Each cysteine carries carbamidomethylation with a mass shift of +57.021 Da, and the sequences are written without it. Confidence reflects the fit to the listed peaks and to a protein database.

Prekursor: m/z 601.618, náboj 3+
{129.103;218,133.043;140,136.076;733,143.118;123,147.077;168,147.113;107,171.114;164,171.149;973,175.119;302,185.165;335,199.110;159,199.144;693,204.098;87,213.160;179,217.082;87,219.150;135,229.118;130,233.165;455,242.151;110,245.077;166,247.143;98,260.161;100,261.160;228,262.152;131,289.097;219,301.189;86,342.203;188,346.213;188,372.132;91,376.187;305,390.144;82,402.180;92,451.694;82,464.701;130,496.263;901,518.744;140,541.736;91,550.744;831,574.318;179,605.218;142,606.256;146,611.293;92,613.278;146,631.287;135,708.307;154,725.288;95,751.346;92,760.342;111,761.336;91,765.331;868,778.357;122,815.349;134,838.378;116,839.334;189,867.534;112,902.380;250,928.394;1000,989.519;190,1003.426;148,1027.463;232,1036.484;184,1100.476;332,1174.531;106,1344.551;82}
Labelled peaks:
175.119 → y1
262.152 → y2
496.263 → y4
611.293 → y5
815.349 → y7
902.380 → y8
451.694 → y8++
1003.426 → y9
1100.476 → y10
550.744 → y10++
1344.551 → y12
199.144 → b2
346.213 → b3
751.346 → y7-CH4SO
838.378 → y8-CH4SO
1036.484 → y10-CH4SO
518.744 → y10-CH4SO++
541.736 → y10-H2O++
606.256 → y11-H2O++
171.149 → a2
376.187 → int. FLD
ID: VVFLDEPTSGM(+15.99)DPHSR - 99%
Molecular formula: C77H119N21O27S
Bond coverage: 11 of 15
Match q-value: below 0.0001

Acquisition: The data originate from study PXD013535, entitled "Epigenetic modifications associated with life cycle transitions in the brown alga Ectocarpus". Species of origin: Ectocarpus siliculosus. Conditions of this sample: strain: Ec32; material: histones from isolated nuclei; extract: acid-extracted histones, SDS-PAGE gel band, protease digest. Digestion was done with trypsin. Fragmentation by HCD; spectra measured on Q Exactive HF-X.